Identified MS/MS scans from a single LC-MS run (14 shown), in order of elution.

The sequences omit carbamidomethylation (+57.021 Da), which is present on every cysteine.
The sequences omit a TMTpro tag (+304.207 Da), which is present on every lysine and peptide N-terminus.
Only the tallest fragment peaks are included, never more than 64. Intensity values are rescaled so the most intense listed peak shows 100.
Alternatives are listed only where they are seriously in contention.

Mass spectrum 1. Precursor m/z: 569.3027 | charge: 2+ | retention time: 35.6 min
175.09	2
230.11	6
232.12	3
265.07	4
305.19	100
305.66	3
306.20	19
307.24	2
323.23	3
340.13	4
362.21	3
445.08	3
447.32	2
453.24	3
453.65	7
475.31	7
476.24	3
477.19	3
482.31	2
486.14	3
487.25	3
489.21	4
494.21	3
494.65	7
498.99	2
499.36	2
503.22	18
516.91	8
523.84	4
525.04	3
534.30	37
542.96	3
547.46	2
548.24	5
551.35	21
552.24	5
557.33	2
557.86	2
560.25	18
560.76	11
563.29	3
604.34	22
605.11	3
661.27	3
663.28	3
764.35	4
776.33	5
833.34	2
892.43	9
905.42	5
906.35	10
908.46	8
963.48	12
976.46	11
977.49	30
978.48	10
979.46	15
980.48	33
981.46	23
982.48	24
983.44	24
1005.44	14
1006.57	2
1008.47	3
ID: GIECQAR - 0.99
Precursor mass error: -2.1 ppm; Precursor neutral mass: 1136.591 Da; Order taken from the database: none
Labelled peaks: y1 = 175.09, b1 = 362.21, a2 = 447.32, b2 = 475.31, b2 M+1 = 476.24, y4 = 534.30, parent-H2O++ = 560.25, b3 = 604.34, y5 = 663.28, b4 = 764.35, y6 = 776.33, b5 = 892.43, b6 = 963.48

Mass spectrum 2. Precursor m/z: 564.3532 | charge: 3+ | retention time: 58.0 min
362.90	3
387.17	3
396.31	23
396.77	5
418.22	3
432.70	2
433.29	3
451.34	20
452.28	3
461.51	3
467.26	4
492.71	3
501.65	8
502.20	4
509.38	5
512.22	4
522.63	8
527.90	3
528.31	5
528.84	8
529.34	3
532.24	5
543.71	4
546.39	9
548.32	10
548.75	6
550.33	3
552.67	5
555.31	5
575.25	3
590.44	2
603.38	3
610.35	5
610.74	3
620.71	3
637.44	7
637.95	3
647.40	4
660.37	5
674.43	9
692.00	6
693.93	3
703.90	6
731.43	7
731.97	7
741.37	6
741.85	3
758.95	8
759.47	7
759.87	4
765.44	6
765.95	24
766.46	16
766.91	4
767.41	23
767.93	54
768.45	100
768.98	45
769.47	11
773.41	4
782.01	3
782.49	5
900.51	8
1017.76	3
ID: LQGAPEALKR - 0.99
Precursor mass error: -0.5 ppm; Precursor neutral mass: 1690.038 Da; Order taken from the database: P5-E6, A7-K9
Labelled peaks: y4++ = 396.31, b1 = 418.22, y6++ = 509.38, b2 = 546.39, b3 = 603.38, y9++ = 637.44, b4 = 674.43, b9++ = 758.95, b6 = 900.51, y6 = 1017.76

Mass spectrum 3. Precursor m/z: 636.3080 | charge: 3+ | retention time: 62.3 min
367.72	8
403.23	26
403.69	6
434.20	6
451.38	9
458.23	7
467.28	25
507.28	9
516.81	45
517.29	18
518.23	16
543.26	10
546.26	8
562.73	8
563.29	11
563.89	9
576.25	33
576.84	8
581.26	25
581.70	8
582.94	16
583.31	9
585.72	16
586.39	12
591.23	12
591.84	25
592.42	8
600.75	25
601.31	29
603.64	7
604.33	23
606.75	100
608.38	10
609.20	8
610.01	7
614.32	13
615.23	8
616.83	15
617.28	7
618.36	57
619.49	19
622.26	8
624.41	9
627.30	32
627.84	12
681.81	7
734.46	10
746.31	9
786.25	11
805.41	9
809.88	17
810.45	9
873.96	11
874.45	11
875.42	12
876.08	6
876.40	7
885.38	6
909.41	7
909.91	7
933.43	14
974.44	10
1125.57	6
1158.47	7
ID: EWNAQVEAEQEQAA - 0.90
Precursor mass error: -0.4 ppm; Precursor neutral mass: 1905.902 Da; Order taken from the database: W2-N3, Q10-E11
Labelled peaks: b1 = 434.20, b6++ = 516.81, y5 = 546.26, b7++ = 581.26, b8++ = 616.83, b3 = 734.46, y7 = 746.31, b4 = 805.41, b11++ = 809.88, b12++ = 873.96, y8 = 875.42, b13++ = 909.41, b5 = 933.43, y9 = 974.44

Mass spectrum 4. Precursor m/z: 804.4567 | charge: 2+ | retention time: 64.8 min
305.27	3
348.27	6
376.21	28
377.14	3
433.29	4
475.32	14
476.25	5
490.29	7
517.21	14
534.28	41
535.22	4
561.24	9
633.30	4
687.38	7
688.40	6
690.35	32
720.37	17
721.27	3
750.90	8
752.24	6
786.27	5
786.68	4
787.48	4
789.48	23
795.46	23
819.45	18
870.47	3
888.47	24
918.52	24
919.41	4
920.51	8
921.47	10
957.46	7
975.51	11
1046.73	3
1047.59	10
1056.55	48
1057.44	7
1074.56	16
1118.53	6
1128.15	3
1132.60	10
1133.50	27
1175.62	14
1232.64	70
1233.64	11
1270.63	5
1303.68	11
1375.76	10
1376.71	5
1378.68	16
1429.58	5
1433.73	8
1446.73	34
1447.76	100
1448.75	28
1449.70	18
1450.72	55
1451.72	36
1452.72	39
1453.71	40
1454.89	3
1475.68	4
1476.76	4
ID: AGGAEVVSVPVYR - 0.99
Precursor mass error: -0.9 ppm; Precursor neutral mass: 1606.899 Da; Order taken from the database: P10-V11
Labelled peaks: a1 = 348.27, b1 = 376.21, b1 M+1 = 377.14, b2 = 433.29, b3 = 490.29, y4-NH3 = 517.21, y4 = 534.28, y4 M+1 = 535.22, b4 = 561.24, y5 = 633.30, b5 = 690.35, y6 = 720.37, y6 M+1 = 721.27, b6 = 789.48, parent-H2O++ = 795.46, y7 = 819.45, b7-H2O = 870.47, b7 = 888.47, y8 = 918.52, y8 M+1 = 919.41, b8-H2O = 957.46, b8 = 975.51, y9 = 1047.59, b9-H2O = 1056.55, b9-H2O M+1 = 1057.44, b9 = 1074.56, y10 = 1118.53, y11 = 1175.62, y12 = 1232.64, y12 M+1 = 1233.64, b11 = 1270.63, b12 = 1433.73

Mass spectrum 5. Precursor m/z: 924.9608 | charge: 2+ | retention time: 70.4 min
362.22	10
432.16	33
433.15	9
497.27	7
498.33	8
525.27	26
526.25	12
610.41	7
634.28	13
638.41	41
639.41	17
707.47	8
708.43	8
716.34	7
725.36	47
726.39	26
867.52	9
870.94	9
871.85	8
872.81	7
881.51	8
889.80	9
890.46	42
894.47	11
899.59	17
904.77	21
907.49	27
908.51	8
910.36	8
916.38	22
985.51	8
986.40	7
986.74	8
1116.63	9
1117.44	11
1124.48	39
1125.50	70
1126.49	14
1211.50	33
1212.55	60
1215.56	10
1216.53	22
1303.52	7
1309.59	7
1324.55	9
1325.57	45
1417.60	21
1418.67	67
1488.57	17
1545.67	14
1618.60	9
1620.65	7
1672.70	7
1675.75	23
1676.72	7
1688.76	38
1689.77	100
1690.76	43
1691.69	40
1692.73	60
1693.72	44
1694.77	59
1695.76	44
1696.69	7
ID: GYLSPYMVSDQER - 0.99
Precursor mass error: +1.2 ppm; Precursor neutral mass: 1847.907 Da; Order taken from the database: P5-Y6, S9-D10, E12-R13
Labelled peaks: b1 = 362.22, y3 = 432.16, y3 M+1 = 433.15, a2 = 497.27, b2 = 525.27, b2 M+1 = 526.25, a3 = 610.41, y5 = 634.28, b3 = 638.41, b3 M+1 = 639.41, b4-H2O = 707.47, y6-NH3 = 716.34, b4 = 725.36, b4 M+1 = 726.39, b6 = 985.51, b7 = 1116.63, y9 = 1124.48, y10 = 1211.50, b8 = 1215.56, y11 = 1324.55, b10 = 1417.60, b11 = 1545.67

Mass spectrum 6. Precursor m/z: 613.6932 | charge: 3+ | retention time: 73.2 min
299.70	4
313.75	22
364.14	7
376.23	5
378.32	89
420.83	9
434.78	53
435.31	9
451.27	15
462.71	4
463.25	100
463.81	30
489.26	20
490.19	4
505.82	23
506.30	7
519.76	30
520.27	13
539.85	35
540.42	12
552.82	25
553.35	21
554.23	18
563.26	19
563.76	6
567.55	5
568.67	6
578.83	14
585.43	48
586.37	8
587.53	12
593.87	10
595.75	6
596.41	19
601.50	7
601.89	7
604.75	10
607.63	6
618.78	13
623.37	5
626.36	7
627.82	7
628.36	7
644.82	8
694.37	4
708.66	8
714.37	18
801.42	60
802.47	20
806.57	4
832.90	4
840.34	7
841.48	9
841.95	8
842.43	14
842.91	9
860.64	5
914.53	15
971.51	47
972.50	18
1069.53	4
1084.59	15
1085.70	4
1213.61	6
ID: ALHELGISEPTVLR - 0.99
Precursor mass error: -0.5 ppm; Precursor neutral mass: 1838.058 Da; Order taken from the database: P10-L13
Labelled peaks: b3++ = 313.75, b1 = 376.23, b4++ = 378.32, b5++ = 434.78, b6++ = 463.25, b2 = 489.26, b2 M+1 = 490.19, b7++ = 519.76, b8++ = 563.26, y5 = 585.43, y5 M+1 = 586.37, b9-H2O++ = 618.78, b3 = 626.36, b9++ = 627.82, y6 = 714.37, y7 = 801.42, y7 M+1 = 802.47, b13++ = 832.90, y8 = 914.53, y9 = 971.51, y9 M+1 = 972.50, y10 = 1084.59, y10 M+1 = 1085.70, y11 = 1213.61

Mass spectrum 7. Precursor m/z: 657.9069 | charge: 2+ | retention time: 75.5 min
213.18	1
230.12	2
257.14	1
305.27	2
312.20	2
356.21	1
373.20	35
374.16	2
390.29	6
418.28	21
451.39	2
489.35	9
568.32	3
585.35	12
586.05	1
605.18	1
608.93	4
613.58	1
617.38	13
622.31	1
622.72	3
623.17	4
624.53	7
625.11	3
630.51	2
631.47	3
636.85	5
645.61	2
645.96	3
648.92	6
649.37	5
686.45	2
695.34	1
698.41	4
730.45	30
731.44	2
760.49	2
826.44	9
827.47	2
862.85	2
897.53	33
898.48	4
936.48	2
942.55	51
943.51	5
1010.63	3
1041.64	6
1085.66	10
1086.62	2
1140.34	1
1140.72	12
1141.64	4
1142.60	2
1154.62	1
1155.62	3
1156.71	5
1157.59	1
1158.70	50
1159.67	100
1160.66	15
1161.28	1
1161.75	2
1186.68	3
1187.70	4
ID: LAQLPDVVR - 0.99
Precursor mass error: +0.1 ppm; Precursor neutral mass: 1313.799 Da; Order taken from the database: none
Labelled peaks: y3 = 373.20, y3 M+1 = 374.16, a1 = 390.29, b1 = 418.28, b2 = 489.35, y5-NH3 = 568.32, y5 = 585.35, b3 = 617.38, parent-H2O++ = 648.92, y6 = 698.41, b4 = 730.45, b4 M+1 = 731.44, y7 = 826.44, b5 = 827.47, y8 = 897.53, y8 M+1 = 898.48, b6 = 942.55, b6 M+1 = 943.51, b7 = 1041.64, b8 = 1140.72, b8 M+1 = 1141.64

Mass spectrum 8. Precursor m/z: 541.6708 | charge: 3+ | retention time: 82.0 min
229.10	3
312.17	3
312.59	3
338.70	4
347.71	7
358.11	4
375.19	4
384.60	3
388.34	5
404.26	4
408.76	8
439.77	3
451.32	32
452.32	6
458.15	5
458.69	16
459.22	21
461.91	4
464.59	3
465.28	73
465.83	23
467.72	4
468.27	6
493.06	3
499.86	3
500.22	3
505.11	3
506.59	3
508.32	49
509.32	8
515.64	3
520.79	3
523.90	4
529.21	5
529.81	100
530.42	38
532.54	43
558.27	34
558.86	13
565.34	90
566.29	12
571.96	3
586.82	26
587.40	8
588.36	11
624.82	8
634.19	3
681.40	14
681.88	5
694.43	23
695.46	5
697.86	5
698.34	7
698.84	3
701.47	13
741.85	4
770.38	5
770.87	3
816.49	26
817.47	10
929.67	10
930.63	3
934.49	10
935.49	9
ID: LAVIDIEGGK - 0.99
Precursor mass error: +0.3 ppm; Precursor neutral mass: 1621.991 Da; Order taken from the database: L1-V3
Labelled peaks: y5++ = 404.26, b5++ = 408.76, y1 = 451.32, y1 M+1 = 452.32, y6++ = 461.91, b6++ = 465.28, y2 = 508.32, b7++ = 529.81, b8++ = 558.27, y3 = 565.34, y3 M+1 = 566.29, b9++ = 586.82, b3 = 588.36, y4 = 694.43, y4 M+1 = 695.46, b4 = 701.47, b5 = 816.49, b5 M+1 = 817.47, b6 = 929.67, b6 M+1 = 930.63

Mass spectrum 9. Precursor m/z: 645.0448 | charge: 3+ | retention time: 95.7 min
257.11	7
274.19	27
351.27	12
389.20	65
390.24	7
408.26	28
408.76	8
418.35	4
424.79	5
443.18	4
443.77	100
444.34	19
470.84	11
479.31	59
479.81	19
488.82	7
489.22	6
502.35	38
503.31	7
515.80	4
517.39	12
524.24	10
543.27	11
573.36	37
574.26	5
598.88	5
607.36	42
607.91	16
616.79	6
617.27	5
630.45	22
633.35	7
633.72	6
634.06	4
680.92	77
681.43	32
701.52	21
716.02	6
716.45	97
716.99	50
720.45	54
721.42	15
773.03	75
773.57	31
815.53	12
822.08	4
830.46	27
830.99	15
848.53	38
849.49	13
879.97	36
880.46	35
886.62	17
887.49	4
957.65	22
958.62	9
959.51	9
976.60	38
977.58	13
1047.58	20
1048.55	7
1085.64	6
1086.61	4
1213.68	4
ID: IVLANAAQQFALDVR - 0.99
Precursor mass error: +0.4 ppm; Precursor neutral mass: 1932.113 Da; Order taken from the database: none
Labelled peaks: y2-NH3 = 257.11, y2 = 274.19, b4++ = 351.27, y3 = 389.20, b5++ = 408.26, b1 = 418.35, y7++ = 424.79, b7++ = 479.31, y8++ = 488.82, y4 = 502.35, y4 M+1 = 503.31, b2 = 517.39, y9++ = 524.24, b8++ = 543.27, y5 = 573.36, y5 M+1 = 574.26, b9++ = 607.36, y11++ = 616.79, b3 = 630.45, b10++ = 680.92, b4 = 701.52, b11++ = 716.45, y6 = 720.45, y6 M+1 = 721.42, b12++ = 773.03, b5 = 815.53, b13++ or y7-H2O = 830.46, y7 = 848.53, y7 M+1 = 849.49, b14++ = 879.97, b6 = 886.62, b6 M+1 = 887.49, b7 = 957.65, b7 M+1 = 958.62, y8-NH3 = 959.51, y8 = 976.60, y8 M+1 = 977.58, y9 = 1047.58, y9 M+1 = 1048.55, b8 = 1085.64, b8 M+1 = 1086.61, b9 = 1213.68

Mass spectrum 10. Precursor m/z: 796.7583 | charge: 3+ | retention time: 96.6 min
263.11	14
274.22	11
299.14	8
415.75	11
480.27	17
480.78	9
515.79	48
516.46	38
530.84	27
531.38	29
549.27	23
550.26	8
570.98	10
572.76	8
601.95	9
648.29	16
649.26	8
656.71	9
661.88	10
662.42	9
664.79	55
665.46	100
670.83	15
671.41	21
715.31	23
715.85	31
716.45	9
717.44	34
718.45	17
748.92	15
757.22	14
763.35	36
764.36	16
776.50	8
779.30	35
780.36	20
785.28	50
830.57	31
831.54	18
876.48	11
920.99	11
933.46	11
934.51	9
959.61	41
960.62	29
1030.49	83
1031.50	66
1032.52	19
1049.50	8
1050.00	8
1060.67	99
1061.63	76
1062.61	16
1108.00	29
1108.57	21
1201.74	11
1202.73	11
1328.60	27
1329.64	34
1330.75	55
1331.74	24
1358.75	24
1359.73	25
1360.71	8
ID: LLWIETPSNPGLDVCDVR - 0.99
Precursor mass error: +2.1 ppm; Precursor neutral mass: 2387.253 Da; Order taken from the database: L1-L2, P7-S8, C15-D16, V17-R18
Labelled peaks: y2 = 274.22, y9++ = 515.79, b2 = 531.38, y4 = 549.27, y4 M+1 = 550.26, y10++ = 572.76, y5 = 648.29, y5 M+1 = 649.26, y12++ = 664.79, b9-H2O++ = 670.83, y13++ = 715.31, b3 = 717.44, b3 M+1 = 718.45, b11++ = 757.22, y6 = 763.35, y6 M+1 = 764.36, b4 = 830.57, b4 M+1 = 831.54, y7 = 876.48, y8 = 933.46, y8 M+1 = 934.51, b5 = 959.61, b5 M+1 = 960.62, y9 = 1030.49, y9 M+1 = 1031.50, b6 = 1060.67, b6 M+1 = 1061.63, y12 = 1328.60, b9 = 1358.75, b9 M+1 = 1359.73

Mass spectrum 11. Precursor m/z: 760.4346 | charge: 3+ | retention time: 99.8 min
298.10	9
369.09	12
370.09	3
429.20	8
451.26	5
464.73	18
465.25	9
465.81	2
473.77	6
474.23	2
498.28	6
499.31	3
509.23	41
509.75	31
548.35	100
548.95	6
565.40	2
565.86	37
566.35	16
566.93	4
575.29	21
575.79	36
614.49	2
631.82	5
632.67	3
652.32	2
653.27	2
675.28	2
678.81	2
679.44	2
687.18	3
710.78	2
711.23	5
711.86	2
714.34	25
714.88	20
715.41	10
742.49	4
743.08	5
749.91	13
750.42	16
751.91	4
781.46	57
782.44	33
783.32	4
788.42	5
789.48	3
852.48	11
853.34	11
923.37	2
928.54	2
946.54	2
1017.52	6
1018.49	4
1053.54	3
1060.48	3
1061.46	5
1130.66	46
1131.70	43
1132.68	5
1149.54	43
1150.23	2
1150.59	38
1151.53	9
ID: LADALSAALPEAAPADPLLR - 0.90
Precursor mass error: -1.7 ppm; Precursor neutral mass: 2278.282 Da; Order taken from the database: L1-A4, S6-A7, E11-A12, P14-D16, P17-R20
Labelled peaks: y4 = 498.28, y11++ = 575.79, b10++ = 614.49, y12++ = 631.82, b4 = 675.28, b12++ = 714.34, b13++ = 750.42, y7 = 781.46, y7 M+1 = 782.44, b5 = 788.42, y8 = 852.48, b7-H2O = 928.54, b7 = 946.54, b8 = 1017.52, b8 M+1 = 1018.49, b9 = 1130.66, y11 = 1149.54

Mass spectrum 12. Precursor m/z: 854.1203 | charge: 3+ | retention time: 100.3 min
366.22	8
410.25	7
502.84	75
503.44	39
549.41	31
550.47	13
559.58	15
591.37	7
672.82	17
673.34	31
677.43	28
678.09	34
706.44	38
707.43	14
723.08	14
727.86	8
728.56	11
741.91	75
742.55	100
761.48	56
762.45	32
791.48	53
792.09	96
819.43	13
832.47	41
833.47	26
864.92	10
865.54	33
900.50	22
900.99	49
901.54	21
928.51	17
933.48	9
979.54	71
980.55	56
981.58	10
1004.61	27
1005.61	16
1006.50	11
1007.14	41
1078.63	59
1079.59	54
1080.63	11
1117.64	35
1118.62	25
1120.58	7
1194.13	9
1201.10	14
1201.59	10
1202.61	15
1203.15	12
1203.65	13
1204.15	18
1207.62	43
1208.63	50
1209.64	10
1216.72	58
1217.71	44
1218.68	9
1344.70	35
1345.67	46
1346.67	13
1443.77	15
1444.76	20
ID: SAQDLNAIVHEVFAPDQVFR - 0.99
Precursor mass error: -0.6 ppm; Precursor neutral mass: 2559.339 Da; Order taken from the database: S1-Q3, P15-D16, Q17-V18, F19-R20
Labelled peaks: b5++ = 410.25, y4 = 549.41, y4 M+1 = 550.47, b8++ = 559.58, b3 = 591.37, y11++ = 673.34, b10++ = 677.43, b4 = 706.44, b4 M+1 = 707.43, b11++ = 741.91, y6 = 761.48, y6 M+1 = 762.45, b12++ = 791.48, b5 = 819.43, y7 = 832.47, y7 M+1 = 833.47, b13++ = 864.92, b14++ = 900.50, b6 = 933.48, y8 = 979.54, y8 M+1 = 980.55, b7 = 1004.61, b7 M+1 = 1005.61, y9 = 1078.63, b8 = 1117.64, b8 M+1 = 1118.62, b18++ = 1120.58, y10 = 1207.62, b9 = 1216.72, b9 M+1 = 1217.71, y11 = 1344.70, y12 = 1443.77

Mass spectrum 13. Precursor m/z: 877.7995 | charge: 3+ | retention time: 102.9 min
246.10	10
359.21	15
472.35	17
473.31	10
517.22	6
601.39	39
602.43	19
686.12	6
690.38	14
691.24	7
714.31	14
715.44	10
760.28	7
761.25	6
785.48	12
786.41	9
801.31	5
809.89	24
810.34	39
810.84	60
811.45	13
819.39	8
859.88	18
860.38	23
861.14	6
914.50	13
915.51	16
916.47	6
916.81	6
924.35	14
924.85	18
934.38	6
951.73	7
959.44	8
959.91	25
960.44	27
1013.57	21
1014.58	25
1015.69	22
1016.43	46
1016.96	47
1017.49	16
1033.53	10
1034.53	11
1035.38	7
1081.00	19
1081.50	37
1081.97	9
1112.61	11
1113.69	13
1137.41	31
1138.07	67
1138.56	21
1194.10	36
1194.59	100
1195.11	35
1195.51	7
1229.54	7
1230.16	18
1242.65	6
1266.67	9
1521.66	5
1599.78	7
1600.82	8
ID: TGGAVEDVNDEQVVEAIELLAR - 0.99
Precursor mass error: +1.6 ppm; Precursor neutral mass: 2630.377 Da; Order taken from the database: G2-V5, N9-Q12
Labelled peaks: y2 = 246.10, y3 = 359.21, y4 = 472.35, y5 = 601.39, y5 M+1 = 602.43, b5 = 690.38, b5 M+1 = 691.24, y6 = 714.31, b12++ = 760.28, y7 = 785.48, b13++ = 810.34, b6 = 819.39, b14++ = 859.88, y8 = 914.50, b15++ = 924.35, b7 = 934.38, b16++ = 959.91, y9 = 1013.57, b17++ = 1016.43, b8 = 1033.53, b18++ = 1081.00, y10 = 1112.61, y21++ = 1113.69, b19++ = 1137.41, b20++ = 1194.10, b21++ = 1229.54, b13-H2O = 1600.82

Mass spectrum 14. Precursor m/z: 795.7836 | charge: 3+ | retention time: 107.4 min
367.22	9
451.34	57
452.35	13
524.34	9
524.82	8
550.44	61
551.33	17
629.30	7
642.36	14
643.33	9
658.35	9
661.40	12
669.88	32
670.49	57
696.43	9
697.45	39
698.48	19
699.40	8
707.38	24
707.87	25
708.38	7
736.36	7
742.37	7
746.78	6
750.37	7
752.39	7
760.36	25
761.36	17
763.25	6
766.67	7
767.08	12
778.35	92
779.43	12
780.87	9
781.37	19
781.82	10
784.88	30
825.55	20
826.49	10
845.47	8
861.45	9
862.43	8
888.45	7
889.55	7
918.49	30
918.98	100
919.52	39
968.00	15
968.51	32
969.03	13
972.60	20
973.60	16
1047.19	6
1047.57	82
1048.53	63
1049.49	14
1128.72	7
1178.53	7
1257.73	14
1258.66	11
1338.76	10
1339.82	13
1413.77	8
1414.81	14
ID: AWNQGWPIGVFQFVK - 0.99
Precursor mass error: -0.0 ppm; Precursor neutral mass: 2384.329 Da; Order taken from the database: A1-G5, P7-I8, G9-V10
Labelled peaks: y1 = 451.34, y1 M+1 = 452.35, b6++ = 524.34, y2 = 550.44, y2 M+1 = 551.33, b8++ = 629.30, y9++ = 669.88, y3 = 697.45, y3 M+1 = 698.48, b10++ = 707.87, y10++ = 763.25, b11++ = 781.37, y4 = 825.55, y4 M+1 = 826.49, b5 = 861.45, b13++ = 918.49, b14++ = 968.51, y5 = 972.60, b6 = 1047.57, b6 M+1 = 1048.53, y7 = 1128.72, b8 = 1257.73, b8 M+1 = 1258.66, y9 = 1338.76, b10 = 1413.77

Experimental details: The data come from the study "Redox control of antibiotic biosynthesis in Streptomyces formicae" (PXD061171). The origin of the sample is Streptomyces formicae. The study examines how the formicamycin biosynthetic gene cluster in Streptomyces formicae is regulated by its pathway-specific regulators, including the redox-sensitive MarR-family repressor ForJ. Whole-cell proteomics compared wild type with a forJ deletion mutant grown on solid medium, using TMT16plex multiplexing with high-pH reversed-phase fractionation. Sample conditions: material: whole-cell biomass; medium: SFM agar; time: 5 days growth. Proteins were cut into peptides with trypsin. For these measurements the instrument was Orbitrap Eclipse and fragmentation was done by CID. Expect fragment mass errors of up to 0.5 m/z.